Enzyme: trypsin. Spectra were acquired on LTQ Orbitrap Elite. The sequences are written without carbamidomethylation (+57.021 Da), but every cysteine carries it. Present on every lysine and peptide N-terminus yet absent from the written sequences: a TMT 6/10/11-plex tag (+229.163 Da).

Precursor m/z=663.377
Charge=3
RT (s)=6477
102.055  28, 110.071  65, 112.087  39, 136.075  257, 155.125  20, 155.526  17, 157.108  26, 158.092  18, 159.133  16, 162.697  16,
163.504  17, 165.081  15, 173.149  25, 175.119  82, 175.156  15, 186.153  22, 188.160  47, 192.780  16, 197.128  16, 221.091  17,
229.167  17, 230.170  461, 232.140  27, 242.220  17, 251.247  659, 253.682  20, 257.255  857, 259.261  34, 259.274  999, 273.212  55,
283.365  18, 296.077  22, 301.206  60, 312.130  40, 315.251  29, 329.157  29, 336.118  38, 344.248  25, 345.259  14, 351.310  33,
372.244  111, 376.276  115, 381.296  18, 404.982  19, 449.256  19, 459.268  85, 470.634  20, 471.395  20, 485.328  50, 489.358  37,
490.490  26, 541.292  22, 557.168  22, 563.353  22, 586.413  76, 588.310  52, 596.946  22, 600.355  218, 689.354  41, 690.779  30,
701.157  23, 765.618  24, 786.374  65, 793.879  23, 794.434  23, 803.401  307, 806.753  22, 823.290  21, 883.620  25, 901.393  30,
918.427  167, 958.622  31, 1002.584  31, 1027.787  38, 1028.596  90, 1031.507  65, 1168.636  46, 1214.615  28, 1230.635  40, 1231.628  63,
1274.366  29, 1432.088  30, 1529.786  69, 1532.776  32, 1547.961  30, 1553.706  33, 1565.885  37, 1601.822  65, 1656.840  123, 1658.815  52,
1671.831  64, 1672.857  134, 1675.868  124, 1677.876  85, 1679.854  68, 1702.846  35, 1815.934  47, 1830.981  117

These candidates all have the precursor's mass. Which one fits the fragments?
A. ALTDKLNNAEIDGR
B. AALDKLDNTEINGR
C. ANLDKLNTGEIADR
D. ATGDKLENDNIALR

(B)
Compare the matched b and y ions: 3 for A, 12 for B, 2 for C and 3 for D.

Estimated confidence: 99%
Explained peaks:
- immonium E, 102.06
- immonium R-NH3, 112.09
- y1-H2O, 157.11
- y1-NH3, 158.09
- y3-NH3²⁺, 165.08
- y1, 175.12
- cleaved tag, 230.17
- y2, 232.14
- a1, 273.21
- b1, 301.21
- y3-NH3, 329.16
- a2, 344.25
- b2, 372.24
- y4, 459.27
- b3, 485.33
- y5, 588.31
- b4, 600.36
- y6, 689.35
- y7-NH3, 786.37
- y7, 803.40
- y8-NH3, 901.39
- y8, 918.43
- y9, 1031.51